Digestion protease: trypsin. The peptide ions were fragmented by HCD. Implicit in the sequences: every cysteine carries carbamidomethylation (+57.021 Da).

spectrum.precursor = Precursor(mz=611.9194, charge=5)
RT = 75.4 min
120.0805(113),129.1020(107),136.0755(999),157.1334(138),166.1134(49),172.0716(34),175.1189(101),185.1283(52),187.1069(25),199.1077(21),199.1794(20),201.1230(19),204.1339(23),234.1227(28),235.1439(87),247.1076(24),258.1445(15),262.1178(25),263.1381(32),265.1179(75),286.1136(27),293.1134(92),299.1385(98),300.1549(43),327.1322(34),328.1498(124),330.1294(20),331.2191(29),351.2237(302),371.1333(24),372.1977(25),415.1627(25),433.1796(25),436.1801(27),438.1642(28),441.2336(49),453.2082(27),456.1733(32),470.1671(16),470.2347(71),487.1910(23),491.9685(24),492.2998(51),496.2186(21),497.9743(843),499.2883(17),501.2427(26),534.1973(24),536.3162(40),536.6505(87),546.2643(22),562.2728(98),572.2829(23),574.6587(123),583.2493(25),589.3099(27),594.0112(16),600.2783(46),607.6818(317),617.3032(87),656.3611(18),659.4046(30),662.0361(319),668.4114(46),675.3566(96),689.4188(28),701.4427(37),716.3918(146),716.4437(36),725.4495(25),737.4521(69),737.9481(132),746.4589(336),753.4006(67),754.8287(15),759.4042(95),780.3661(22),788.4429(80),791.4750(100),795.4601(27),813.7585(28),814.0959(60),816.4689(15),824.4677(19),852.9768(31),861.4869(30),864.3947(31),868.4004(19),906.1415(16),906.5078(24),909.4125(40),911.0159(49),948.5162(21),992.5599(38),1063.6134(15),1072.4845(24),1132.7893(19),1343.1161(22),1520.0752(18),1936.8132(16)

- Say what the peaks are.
  y1 +R at 175.1189, y2 +R at 331.2191, y2^2+ at 166.1134, y5 +KLE at 701.4427, y5^2+ at 351.2237, y6 +D at 816.4689, y12^2+ at 746.4589, y12^3+ at 497.9743, y13^3+ +D at 536.3162, y14^2+ +D at 861.4869, y14^3+ at 574.6587, y15^2+ +V at 911.0159, y15^3+ at 607.6818, y16^2+ +Y at 992.5599, y16^3+ at 662.0361, y17^3+ +Y at 716.3918, y18^3+ +E at 759.4042, y19^3+ +Y at 813.7585, b2 +AL at 185.1283, b5 +GNN at 470.2347, b6 +F at 617.3032, b7 +Y at 780.3661, b8 +E at 909.4125, y11-NH3^2+ at 689.4188, y12-H2O^2+ at 737.4521, y12-NH3^2+ at 737.9481, y13-NH3^2+ at 795.4601, y14-NH3^2+ at 852.9768, b5-NH3 at 453.2082, b6-NH3 at 600.2783, a2 at 157.1334, a6 at 589.3099, int(GN) at 172.0716, int(NF-CO) at 234.1227, int(YV-CO) at 235.1439, int(NF) at 262.1178, int(YV) at 263.1381, int(YE-CO) at 265.1179, int(GNN) at 286.1136, int(YE) at 293.1134, int(YY-CO) at 299.1385, int(YY) at 327.1322, int(VDD) at 330.1294, int(GNNF) at 433.1796, int(YEY-H2O) at 438.1642, int(YEY) at 456.1733, Imm-F at 120.0805, Imm-Y at 136.0755, y19^3+ isotope at 814.0959

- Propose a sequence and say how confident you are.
    ALGNNFYEYYVDDPPRIVLDKLERR (confidence 99%)

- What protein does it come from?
  GTP cyclohydrolase 1 feedback regulatory protein (GCHFR, P30047), residues 39 to 63.

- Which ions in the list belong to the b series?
  b2, b5, b6, b7 and b8.

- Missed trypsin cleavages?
  Missed after R16, K21 and R24; count 3.

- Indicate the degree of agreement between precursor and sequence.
  That is an error of +1.4 ppm, since the calculated m/z is 611.9185.